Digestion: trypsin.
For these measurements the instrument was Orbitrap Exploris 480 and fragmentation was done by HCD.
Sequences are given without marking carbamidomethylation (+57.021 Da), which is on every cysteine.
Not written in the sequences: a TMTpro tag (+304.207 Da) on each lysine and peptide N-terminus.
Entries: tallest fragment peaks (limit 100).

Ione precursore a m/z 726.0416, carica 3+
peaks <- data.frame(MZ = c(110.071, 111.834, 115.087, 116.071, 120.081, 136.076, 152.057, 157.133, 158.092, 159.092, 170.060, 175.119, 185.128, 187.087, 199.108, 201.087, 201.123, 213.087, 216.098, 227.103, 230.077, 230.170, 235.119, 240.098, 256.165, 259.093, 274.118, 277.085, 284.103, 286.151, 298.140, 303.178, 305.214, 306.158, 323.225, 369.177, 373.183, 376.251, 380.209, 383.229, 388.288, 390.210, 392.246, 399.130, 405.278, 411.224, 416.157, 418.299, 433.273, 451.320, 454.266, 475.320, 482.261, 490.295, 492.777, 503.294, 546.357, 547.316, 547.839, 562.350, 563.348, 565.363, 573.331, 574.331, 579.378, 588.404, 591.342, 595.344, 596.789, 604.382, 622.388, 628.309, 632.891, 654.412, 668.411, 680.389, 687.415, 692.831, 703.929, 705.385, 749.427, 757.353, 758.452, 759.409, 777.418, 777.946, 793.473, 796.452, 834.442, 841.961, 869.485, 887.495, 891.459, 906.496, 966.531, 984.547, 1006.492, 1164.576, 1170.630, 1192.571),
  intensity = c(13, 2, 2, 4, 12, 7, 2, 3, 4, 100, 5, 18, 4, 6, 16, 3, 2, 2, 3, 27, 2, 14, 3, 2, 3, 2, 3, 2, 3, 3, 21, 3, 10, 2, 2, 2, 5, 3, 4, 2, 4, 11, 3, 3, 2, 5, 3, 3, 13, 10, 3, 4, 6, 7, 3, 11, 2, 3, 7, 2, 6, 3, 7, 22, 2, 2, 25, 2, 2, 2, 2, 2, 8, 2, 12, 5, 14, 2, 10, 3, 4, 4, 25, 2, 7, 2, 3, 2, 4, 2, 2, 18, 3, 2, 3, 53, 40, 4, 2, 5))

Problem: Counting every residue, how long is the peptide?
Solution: Residue count: 17.

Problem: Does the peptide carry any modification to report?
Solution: No reportable modification.

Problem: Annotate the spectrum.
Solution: y1 (175.119), y2 (303.178), y3 (390.210), y4 (503.294), y5 (574.331), y6 (687.415), y7 (758.452), y8 (887.495), y9 (984.547), y9²⁺ (492.777), y10 (1170.630), b1 (433.273), b2 (490.295), b3 (591.342), b4 (777.418), b5 (834.442), b6 (891.459), b7 (1006.492), b8 (1192.571), y1-NH3 (158.092), y2-NH3 (286.151), y3-NH3 (373.183), y8-H2O (869.485), y9-H2O (966.531), b3-H2O (573.331), b4-H2O (759.409), a1 (405.278), a3 (563.348), a4 (749.427), a8 (1164.576), int(AL-CO) (157.133), int(AL) (185.128), int(PE-CO) (199.108), int(EA) (201.087), int(IS) (201.123), int(SQ) (216.098), int(PE) (227.103), int(GGD) (230.077), int(ALA) (256.165), int(PEA) (298.140), int(PEAL) (411.224), int(WGGD) (416.157), int(PEALA) (482.261), int(PEALAI) (595.344), immonium W (159.092), whole tag (305.214)

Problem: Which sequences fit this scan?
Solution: QGTWGGDWPEALAISQR, probability 99%

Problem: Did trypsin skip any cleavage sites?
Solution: None.

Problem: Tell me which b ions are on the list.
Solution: b1, b2, b3, b4, b5, b6, b7 and b8.

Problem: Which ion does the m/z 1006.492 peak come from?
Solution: The m/z 1006.492 peak is b7, meaning the first 7 residues (QGTWGGD), charge 1+.

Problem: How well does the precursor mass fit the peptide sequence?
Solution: The deviation from the calculated m/z of 726.0417 is -0.2 ppm.